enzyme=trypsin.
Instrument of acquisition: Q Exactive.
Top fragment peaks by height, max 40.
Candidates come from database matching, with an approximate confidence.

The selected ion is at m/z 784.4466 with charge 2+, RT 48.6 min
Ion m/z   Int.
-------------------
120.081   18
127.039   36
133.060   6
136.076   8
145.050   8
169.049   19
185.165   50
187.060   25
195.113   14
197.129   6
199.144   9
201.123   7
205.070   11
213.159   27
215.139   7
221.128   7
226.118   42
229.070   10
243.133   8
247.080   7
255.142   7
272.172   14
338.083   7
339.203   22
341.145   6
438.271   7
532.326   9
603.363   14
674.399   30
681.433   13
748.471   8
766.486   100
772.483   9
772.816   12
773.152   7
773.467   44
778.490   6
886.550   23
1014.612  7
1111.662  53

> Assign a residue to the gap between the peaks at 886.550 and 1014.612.
Observed difference: 128.062. Matching residue: glutamine (Q). Residue mass: 128.059.

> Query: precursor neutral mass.
Evaluating 2 × (m/z − 1.00728) gives 1566.879 Da.

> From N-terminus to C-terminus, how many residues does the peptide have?
14 residues.

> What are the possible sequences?
LVEDPQIVAAFLPR
Assignment confidence: very strong

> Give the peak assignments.
120.081 [imm(F)] | 185.165 [a2] | 213.159 [b2] | 226.118 [int. PQ] | 255.142 [y2-NH3] | 272.172 [y2] | 339.203 [int. PQI] | 341.145 [int. DPQ] | 438.271 [int. PQIV] | 532.326 [y4] | 603.363 [y5] | 674.399 [y6] | 773.467 [y7] | 886.550 [y8] | 1014.612 [y9] | 1111.662 [y10]

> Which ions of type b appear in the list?
b2.

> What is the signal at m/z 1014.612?
m/z 1014.612 is identified as y9, representing the last 9 residues (QIVAAFLPR), charge 1+.

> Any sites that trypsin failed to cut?
Missed cleavages: none.

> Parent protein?
Elongation factor 3 (CC77DRAFT_1023106, A0A177DEN4, Alternaria alternata), residues 292 to 305; it is shared, with other genes numbering 1.